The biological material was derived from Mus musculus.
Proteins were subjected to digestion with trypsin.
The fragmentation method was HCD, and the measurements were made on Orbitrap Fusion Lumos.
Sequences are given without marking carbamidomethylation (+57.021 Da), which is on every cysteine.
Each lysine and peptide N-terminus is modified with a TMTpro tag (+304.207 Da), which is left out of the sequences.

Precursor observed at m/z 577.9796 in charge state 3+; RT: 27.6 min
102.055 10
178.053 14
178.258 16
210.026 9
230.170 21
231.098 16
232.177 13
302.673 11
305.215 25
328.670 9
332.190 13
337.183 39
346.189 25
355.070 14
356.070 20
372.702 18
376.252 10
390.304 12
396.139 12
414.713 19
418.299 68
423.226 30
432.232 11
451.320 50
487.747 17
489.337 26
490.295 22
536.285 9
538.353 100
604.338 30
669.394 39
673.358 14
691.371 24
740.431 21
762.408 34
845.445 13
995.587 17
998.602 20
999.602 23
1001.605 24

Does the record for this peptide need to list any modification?
Nope.

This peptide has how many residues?
Its length is 11 residues.

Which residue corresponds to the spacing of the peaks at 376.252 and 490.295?
The two peaks differ by 114.043; this matches asparagine (N), residue mass 114.043.

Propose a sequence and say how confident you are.
ANNSATEAMSK
Match confidence: 0.99

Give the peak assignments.
y1 451.320, y2 538.353, y3 669.394, y4 740.431, b1 376.252, b2 490.295, b3 604.338, b4 691.371, b5 762.408, b4-H2O 673.358, b6-H2O 845.445, Imm-E 102.055, intact tag 305.215

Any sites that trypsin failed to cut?
None were missed.

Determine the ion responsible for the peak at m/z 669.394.
At m/z 669.394: y3, corresponding to the last 3 residues (MSK), charge 1+.